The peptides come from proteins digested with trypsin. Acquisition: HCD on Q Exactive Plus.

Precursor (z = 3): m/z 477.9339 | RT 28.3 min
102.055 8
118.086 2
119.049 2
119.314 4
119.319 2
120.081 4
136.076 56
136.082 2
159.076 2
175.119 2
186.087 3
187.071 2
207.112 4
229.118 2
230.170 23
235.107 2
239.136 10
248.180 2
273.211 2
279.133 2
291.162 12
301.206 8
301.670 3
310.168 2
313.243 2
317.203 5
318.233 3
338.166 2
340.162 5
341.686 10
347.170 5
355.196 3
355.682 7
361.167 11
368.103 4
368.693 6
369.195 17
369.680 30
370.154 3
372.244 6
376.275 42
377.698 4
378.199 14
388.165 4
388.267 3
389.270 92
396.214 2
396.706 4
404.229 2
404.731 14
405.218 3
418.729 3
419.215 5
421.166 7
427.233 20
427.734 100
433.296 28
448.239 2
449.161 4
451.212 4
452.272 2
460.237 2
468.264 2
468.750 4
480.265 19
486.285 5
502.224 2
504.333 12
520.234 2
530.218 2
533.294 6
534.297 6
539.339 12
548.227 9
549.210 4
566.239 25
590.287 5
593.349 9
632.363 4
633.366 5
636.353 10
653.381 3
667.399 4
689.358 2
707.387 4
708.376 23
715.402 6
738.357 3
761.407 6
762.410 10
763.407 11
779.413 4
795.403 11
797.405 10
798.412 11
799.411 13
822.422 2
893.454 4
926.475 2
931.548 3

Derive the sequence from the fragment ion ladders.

In neutral form, the 3+ precursor at m/z 477.9339 has a mass of 1430.780 Da.

y series, C-terminal end first, starting from the mass of water plus a proton (19.018):
y1 376.275: +357.257 = K(+229.16)
y2 539.339: +163.064 = Y
y3 653.381: +114.042 = N
The whole peptide (MH+) lies 778.41 above the last y ion, matching a stretch that the mass alone does not identify

Reading the b ions from the N-terminus, with a proton (1.007) as the start:
b1 317.203: +316.196 = S with the terminal +229.16
b2 480.265: +163.062 = Y
b3 593.349: +113.084 = L/I
b4 708.376: +115.027 = D
b5 779.413: +71.037 = A
b6 893.454: +114.041 = N
Spacing between the final b ion and MH+ minus water: 520.32 = a gap that could be K(+229.16) + Y

Match: (tmt)-SYLDANYK(tmt), calculated mass 1430.781 Da. The ladders do not distinguish L from I.

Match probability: 99%
Fragment annotation:
m/z 136.076: immonium Y
m/z 230.170: intact tag
m/z 317.203: b1+
m/z 376.275: y1+
m/z 452.272: a2+
m/z 480.265: b2+
m/z 539.339: y2+
m/z 593.349: b3+
m/z 636.353: y3-NH3+
m/z 653.381: y3+
m/z 707.387: y4-NH3+
m/z 708.376: b4+
m/z 761.407: b5-H2O+
m/z 779.413: b5+
m/z 822.422: y5-NH3+
m/z 893.454: b6+